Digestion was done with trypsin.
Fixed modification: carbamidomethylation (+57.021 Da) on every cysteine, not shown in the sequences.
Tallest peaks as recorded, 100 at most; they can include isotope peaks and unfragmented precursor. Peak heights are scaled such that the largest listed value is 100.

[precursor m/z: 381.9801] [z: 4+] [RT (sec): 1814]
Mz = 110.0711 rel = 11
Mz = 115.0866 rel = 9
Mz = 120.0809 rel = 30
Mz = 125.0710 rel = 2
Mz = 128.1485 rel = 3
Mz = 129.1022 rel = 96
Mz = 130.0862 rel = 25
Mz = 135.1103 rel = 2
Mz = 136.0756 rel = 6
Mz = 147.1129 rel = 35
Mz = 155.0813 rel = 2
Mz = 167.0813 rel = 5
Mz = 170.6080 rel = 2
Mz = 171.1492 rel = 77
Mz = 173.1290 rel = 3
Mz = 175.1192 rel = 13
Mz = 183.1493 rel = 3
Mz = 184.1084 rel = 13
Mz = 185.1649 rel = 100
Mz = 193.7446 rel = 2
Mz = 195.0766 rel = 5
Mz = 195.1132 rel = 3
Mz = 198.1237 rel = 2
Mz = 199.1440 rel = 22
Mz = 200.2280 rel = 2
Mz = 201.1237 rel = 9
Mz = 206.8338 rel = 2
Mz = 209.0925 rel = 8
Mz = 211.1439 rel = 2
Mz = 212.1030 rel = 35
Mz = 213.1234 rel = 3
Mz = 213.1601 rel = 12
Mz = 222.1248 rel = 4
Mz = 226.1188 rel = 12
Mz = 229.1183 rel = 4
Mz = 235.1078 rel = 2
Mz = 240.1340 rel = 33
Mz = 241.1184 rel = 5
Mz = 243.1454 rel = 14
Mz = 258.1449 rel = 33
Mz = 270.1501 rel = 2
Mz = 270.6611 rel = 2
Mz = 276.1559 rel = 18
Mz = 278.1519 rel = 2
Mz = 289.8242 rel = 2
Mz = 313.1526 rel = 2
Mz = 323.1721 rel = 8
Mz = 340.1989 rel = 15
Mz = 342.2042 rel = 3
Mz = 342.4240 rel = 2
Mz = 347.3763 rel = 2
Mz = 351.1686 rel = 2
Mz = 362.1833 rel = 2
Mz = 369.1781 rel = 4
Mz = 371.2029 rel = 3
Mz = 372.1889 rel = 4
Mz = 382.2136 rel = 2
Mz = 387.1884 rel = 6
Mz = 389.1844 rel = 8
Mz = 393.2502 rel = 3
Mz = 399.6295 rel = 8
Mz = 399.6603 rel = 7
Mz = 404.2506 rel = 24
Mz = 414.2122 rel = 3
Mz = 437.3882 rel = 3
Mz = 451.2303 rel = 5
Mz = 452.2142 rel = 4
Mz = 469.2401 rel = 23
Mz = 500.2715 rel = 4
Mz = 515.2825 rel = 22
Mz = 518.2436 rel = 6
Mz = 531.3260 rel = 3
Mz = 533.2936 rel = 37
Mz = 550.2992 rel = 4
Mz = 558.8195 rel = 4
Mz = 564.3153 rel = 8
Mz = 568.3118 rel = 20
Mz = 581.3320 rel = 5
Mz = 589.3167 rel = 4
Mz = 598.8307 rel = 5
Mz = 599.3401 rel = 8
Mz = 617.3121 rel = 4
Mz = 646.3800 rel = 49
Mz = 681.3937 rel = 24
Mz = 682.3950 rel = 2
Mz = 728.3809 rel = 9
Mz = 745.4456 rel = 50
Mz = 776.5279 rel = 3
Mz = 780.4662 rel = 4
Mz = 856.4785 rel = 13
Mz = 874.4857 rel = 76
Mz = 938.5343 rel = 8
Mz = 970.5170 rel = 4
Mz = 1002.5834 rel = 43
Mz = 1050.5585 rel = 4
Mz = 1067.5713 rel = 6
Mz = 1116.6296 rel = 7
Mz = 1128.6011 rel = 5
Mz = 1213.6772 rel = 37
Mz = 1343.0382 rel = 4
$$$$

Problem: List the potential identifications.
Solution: VVLPNKEVIEKEK
Assignment confidence: near certain
Lower-ranked matches: none

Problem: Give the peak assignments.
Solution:
* 129.10 = y1-H2O
* 130.09 = y1-NH3
* 147.11 = y1
* 171.15 = a2
* 183.15 = int LP-CO
* 184.11 = int PN-CO
* 185.16 = int VL-CO
* 199.14 = b2
* 201.12 = int EV-CO
* 211.14 = int LP
* 212.10 = int PN
* 213.16 = int VL
* 229.12 = int EV
* 243.15 = int NK
* 258.14 = y2-H2O
* 276.16 = y2
* 340.20 = int PNK
* 342.20 = int EVI
* 369.18 = int EKE-H2O
* 372.19 = int NKE
* 387.19 = int EKE
* 404.25 = y3
* 469.24 = int PNKE
* 500.27 = int IEKE
* 515.28 = y4-H2O
* 533.29 = y4
* 550.30 = y9-NH3++
* 558.82 = y9++
* 568.31 = int PNKEV
* 598.83 = y10-NH3++
* 646.38 = y5
* 681.39 = b12-NH3++
* 745.45 = y6
* 780.47 = b7
* 856.48 = y7-H2O
* 874.49 = y7
* 1002.58 = y8
* 1116.63 = y9
* 1213.68 = y10